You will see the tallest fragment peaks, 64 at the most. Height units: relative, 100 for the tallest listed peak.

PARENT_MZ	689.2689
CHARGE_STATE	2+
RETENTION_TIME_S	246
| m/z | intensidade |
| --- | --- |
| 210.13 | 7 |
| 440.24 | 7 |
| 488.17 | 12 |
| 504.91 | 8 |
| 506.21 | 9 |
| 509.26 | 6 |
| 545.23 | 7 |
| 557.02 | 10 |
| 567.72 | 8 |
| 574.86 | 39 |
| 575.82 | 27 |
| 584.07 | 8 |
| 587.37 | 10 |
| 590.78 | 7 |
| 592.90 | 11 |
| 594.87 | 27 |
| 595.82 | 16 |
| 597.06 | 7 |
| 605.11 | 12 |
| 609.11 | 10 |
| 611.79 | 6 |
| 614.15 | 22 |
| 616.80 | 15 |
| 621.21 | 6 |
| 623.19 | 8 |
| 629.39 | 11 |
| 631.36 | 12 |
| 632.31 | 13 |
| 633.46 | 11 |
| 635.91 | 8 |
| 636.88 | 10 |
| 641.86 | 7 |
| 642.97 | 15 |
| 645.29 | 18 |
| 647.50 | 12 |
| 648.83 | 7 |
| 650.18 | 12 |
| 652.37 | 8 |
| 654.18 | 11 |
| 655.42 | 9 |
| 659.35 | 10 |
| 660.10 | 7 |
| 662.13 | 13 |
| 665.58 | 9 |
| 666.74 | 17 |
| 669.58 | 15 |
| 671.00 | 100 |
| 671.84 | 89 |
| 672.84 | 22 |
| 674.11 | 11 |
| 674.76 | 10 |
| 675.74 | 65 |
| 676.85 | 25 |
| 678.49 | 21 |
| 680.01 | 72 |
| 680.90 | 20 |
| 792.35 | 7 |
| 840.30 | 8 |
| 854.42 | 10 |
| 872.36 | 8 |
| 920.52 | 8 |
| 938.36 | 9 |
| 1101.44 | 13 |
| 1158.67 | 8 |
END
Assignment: GGGGGGYGSGGSSYGSGG
Estimated probability: 90%
Calculated monoisotopic mass: 1376.5229 Da | Protein: Keratin, type II cytoskeletal 1 (KRT1, P04264) | Protein positions: 519-536 | Observed mass: 1376.523 Da
Fragment matches:
440.24: y5
488.17: b7-H2O
506.21: b7
509.26: y6-H2O
545.23: b8-H2O
614.15: y7
632.31: b9-H2O
650.18: b9
671.00: y8
680.01: precursor-H2O^2
872.36: y11
938.36: b13
1101.44: b14

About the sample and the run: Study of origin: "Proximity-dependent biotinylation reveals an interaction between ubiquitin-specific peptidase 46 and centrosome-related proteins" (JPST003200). The sample originates from Mus musculus. Experimental condition: strain: Neuro2a; material: cells; treatment: biotin; extract: streptavidin pull-down, SDS-PAGE gel slice, in-gel trypsin digest; method: nanoLC C18, LTQ-Orbitrap Velos Pro, data-dependent CID. The digestion used trypsin. Fragment m/z values are accurate only to about 0.5.